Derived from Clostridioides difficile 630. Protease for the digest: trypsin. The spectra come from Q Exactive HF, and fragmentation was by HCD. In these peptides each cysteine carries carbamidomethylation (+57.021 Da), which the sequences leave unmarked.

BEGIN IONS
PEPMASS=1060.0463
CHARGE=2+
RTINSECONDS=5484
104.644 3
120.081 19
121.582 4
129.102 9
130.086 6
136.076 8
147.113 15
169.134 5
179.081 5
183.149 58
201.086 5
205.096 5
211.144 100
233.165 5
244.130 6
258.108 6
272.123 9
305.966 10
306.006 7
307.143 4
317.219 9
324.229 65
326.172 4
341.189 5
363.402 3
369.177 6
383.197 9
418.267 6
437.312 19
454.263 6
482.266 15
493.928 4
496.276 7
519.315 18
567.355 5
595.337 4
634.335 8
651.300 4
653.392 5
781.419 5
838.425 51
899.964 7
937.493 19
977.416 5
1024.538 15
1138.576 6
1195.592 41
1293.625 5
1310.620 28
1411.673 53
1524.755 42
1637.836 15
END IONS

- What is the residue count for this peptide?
  21 residues.

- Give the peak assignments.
  m/z 147.113: y1 +K
m/z 317.219: y3 +GL
m/z 418.267: y4 +T
m/z 519.315: y5 +T
m/z 634.335: y6 +D
m/z 781.419: y7 +F
m/z 838.425: y8 +G
m/z 937.493: y9 +V
m/z 1024.538: y10 +S
m/z 1138.576: y11 +N
m/z 1195.592: y12 +G
m/z 1310.620: y13 +D
m/z 1411.673: y14 +T
m/z 1524.755: y15 +L
m/z 1637.836: y16 +I
m/z 272.123: b3 +DGV
m/z 369.177: b4 +P
m/z 482.266: b5 +I
m/z 595.337: b6 +I
m/z 129.102: y1-H2O
m/z 130.086: y1-NH3
m/z 244.130: a3
m/z 454.263: a5
m/z 567.355: a6
m/z 183.149: int(PI-CO)
m/z 205.096: int(GF)
m/z 211.144: int(PI)
m/z 324.229: int(PII)
m/z 437.312: int(PIIL)
m/z 653.392: int(PIILTD)
m/z 120.081: F immonium

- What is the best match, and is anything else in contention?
  * DGVPIILTDGNSVGFDTTGLK (very strong, 99%)